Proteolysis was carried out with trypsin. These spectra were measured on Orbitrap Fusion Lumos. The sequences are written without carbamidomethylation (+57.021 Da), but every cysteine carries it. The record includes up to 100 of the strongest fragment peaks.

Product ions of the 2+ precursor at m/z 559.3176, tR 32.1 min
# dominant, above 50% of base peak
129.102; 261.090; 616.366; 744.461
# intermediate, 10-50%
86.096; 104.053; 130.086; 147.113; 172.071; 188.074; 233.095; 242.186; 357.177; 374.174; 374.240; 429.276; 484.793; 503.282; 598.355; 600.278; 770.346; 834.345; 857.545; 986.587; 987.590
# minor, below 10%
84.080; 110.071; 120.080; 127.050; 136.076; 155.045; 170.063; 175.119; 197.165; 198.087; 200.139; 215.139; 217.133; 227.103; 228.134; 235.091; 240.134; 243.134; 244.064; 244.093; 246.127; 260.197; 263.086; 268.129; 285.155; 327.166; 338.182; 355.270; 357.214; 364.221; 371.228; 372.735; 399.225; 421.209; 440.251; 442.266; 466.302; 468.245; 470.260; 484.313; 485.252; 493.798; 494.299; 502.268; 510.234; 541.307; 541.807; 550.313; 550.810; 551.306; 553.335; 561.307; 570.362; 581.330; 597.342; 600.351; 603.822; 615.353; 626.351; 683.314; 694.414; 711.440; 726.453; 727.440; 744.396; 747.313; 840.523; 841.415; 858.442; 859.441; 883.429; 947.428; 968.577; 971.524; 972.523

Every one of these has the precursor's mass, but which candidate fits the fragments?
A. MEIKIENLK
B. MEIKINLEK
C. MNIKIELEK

Answer: A

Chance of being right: 0.99
Assignments:
84.080  imm. K-NH3
86.096  imm. L/I
104.053  imm. M
129.102  y1-H2O
130.086  y1-NH3
147.113  y1
200.139  int. NL-CO
215.139  int. EI-CO
228.134  int. NL
233.095  a2
242.186  y2-H2O
243.134  int. EI
244.093  int. EN
260.197  y2
261.090  b2
355.270  int. IKI
357.177  int. IEN
357.214  y3-NH3
364.221  y6-NH3++
371.228  int. EIK
372.735  y6++
374.174  b3
374.240  y3
421.209  b7-NH3++
429.276  y7++
470.260  int. IENL
484.313  int. EIKI
484.793  y8-H2O++
493.798  y8++
502.268  b4
503.282  y4
550.313  parent-H2O++
550.810  parent-NH3++
597.342  b5-H2O
598.355  y5-H2O
615.353  b5
616.366  y5
726.453  y6-H2O
727.440  y6-NH3
744.396  b6
744.461  y6
840.523  y7-NH3
841.415  b7-NH3
857.545  y7
858.442  b7
968.577  y8-H2O
971.524  b8
972.523  b8 isotope
986.587  y8
987.590  y8 isotope
Likely interfering peptide: GNLSM[+15.9949]DFYR [z=2] - b2 172.071, y1 175.119, b3 285.155, y2 338.182, y3 485.252, y4 600.278, y5 747.313, y6 834.345, y7 947.428